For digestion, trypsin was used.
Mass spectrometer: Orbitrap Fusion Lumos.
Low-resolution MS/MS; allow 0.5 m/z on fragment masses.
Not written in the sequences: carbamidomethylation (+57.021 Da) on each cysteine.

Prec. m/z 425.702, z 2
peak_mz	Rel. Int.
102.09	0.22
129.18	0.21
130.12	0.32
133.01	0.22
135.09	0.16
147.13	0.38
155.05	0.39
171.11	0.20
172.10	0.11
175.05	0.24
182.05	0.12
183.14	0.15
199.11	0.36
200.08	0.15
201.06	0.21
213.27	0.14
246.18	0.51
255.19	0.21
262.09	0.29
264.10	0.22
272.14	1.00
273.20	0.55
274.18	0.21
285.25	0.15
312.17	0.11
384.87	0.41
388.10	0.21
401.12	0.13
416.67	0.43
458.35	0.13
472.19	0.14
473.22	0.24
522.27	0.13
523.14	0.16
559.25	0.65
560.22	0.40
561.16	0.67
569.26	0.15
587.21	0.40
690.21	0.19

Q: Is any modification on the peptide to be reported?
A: Yes; oxidation on M4.

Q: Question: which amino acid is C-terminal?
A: K, that is, lysine.

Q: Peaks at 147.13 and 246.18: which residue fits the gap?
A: The residue mass of valine (V) is 99.07, which matches the gap of 99.05.

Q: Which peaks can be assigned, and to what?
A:
mz,ion
147.13,y1
246.18,y2
522.27,y4
129.18,y1-H2O
182.05,b2-H2O
183.14,b2-NH3
312.17,b3-NH3
587.21,b5-H2O
416.67,precursor-H2O²⁺

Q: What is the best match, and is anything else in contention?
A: QAEM(+15.99)EVK
P(correct): 98%

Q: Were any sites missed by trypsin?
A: No site was missed.

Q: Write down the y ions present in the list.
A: y1, y2 and y4.

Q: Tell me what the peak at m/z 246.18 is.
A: m/z 246.18: y2, the last 2 residues (VK), charge 1+.